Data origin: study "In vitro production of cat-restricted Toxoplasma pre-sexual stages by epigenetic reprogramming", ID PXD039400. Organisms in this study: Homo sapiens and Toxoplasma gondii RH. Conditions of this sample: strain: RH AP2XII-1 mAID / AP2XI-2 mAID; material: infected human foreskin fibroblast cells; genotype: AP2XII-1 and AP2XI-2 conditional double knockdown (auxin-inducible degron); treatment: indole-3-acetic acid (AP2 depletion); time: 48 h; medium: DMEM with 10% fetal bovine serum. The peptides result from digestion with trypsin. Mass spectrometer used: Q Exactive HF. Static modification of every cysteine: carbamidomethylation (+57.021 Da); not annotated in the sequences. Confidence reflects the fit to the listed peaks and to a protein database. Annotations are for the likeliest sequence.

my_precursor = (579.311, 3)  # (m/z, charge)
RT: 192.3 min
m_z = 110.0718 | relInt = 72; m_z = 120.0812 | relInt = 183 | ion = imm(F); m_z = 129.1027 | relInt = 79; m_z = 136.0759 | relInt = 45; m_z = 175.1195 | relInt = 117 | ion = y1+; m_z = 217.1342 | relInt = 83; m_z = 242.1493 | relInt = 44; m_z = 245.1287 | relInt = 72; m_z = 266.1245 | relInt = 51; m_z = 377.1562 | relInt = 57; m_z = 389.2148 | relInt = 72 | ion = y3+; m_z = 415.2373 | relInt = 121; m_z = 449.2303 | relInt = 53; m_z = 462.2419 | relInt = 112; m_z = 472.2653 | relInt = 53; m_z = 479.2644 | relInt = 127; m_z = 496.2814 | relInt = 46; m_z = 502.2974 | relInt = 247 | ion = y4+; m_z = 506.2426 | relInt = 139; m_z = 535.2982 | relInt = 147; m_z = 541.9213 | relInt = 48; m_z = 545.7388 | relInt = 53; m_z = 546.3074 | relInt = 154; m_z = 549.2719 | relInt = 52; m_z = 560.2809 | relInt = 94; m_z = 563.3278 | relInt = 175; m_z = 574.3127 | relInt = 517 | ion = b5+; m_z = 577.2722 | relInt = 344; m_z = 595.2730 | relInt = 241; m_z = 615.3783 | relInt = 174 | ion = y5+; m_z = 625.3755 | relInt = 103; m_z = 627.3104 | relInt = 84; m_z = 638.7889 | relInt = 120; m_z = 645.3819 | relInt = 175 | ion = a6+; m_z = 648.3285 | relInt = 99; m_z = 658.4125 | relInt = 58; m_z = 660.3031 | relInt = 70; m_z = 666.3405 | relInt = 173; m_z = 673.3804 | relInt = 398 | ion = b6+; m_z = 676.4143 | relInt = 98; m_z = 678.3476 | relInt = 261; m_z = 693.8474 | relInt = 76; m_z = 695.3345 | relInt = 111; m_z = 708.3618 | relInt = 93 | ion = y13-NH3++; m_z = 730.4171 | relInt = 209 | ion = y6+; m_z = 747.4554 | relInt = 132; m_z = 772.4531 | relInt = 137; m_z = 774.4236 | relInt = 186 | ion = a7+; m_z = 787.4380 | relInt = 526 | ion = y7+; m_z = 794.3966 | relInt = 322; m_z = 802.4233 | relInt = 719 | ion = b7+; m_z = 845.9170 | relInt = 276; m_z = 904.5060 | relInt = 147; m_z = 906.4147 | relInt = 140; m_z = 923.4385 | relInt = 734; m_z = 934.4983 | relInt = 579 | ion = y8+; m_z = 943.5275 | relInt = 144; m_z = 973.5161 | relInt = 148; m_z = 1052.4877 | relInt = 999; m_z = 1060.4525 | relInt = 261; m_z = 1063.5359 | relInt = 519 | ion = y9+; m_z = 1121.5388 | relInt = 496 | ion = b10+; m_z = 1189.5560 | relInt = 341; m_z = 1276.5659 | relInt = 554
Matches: {"RFAQAVEFGDLLVDR": 0.99}
Modified residues: none; Molecular formula: C78H122N22O23; Explained intensity: 39%; Bond coverage: 9 of 14; Residues the ladder does not order: R1-A5, V13-D14